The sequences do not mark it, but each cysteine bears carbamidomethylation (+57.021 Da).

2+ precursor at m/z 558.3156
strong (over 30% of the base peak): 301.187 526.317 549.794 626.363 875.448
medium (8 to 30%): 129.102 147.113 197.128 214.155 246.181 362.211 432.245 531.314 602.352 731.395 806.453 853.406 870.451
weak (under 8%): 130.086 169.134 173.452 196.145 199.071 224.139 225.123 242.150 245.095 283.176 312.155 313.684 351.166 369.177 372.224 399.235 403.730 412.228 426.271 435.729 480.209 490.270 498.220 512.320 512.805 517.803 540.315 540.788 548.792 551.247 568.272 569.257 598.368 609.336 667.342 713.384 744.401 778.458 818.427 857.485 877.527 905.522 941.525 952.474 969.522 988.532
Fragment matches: 147.11 -> y1, 246.18 -> y2, 490.27 -> y4, 399.24 -> b3, 512.32 -> b4, 626.36 -> b5, 313.68 -> b5++, 362.21 -> b6++, 870.45 -> b7, 435.73 -> b7++, 969.52 -> b8, 129.10 -> y1-H2O, 130.09 -> y1-NH3, 426.27 -> y4-CH4SO, 540.32 -> y5-CH4SO, 609.34 -> b5-NH3, 806.45 -> b7-CH4SO, 905.52 -> b8-CH4SO, 598.37 -> a5, 941.53 -> a8, 526.32 -> precursor-CH4SO++
Putative peptide: RLELNPM[Oxidation]VK, probability 0.99
Theoretical neutral mass: 1114.6169 Da | Share of listed intensity explained: 47% | Organism: Sulfurospirillum multivorans | Neutral mass: 1114.617 Da
Another precursor seems to contribute: QLGSEAVGEVK (2+, m/z 558.80): 242.15 -> b2, 432.25 -> y4, 531.31 -> y5, 602.35 -> y6, 731.40 -> y7, 818.43 -> y8, 875.45 -> y9, 988.53 -> y10

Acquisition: The study's record names Sulfurospirillum multivorans and Sulfurospirillum cavolei NBRC 109482. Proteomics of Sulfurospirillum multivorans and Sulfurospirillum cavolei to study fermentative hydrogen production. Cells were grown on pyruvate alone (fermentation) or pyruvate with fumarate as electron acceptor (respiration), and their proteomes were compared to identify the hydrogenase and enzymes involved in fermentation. Recorded for this sample: material: cells; extract: crude extract, short SDS gel cleanup. Protease: trypsin. Instrument used: Orbitrap Fusion. Fragmentation used: HCD.